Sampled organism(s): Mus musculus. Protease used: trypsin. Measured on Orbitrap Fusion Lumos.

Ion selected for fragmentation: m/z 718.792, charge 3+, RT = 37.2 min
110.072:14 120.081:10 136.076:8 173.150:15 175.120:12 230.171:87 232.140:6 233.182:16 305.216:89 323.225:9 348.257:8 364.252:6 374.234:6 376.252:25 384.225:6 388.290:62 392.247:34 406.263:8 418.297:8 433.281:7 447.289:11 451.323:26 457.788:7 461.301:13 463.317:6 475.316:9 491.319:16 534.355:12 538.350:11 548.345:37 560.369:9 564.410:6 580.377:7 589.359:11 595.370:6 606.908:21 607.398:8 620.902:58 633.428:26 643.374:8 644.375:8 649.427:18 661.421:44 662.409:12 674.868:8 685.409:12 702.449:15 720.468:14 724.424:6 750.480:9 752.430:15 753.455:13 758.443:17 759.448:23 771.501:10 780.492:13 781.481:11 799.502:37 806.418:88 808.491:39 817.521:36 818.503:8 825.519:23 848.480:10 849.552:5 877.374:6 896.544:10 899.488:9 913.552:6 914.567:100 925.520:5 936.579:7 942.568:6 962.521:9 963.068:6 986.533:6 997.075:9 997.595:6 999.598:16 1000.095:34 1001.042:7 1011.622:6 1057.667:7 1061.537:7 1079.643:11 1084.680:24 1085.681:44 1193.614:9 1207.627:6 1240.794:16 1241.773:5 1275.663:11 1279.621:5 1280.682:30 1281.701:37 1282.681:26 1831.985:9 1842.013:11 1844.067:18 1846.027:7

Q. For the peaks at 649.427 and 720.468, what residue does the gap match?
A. The separation is 71.041, consistent with alanine (A) at residue mass 71.037.

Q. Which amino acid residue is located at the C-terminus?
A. Proline, symbol P.

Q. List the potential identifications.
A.
#1 [+304.2071]-SVGLFK[+304.2071]PPATK[+304.2071]P (confidence 0.99)

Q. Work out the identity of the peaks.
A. immonium F at 120.081, whole tag at 305.216, a1 at 364.252, b1 at 392.247, y6²⁺ at 457.788, a2 at 463.317, b2 at 491.319, b3 at 548.345, b6²⁺ at 620.902, a4 at 633.428, y3 at 649.427, b4 at 661.421, y4-H2O at 702.449, y4 at 720.468, y5-H2O at 799.502, b5 at 808.491, y5 at 817.521, y6-H2O at 896.544, y6 at 914.567, b11-NH3²⁺ at 1011.622, b6 at 1240.794

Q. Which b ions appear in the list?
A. b1, b2, b3, b4, b5 and b6.

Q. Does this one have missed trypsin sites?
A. It has none.

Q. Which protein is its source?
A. Protein FAM210B, mitochondrial (Fam210b, Q9D8B6), residues 179 to 190.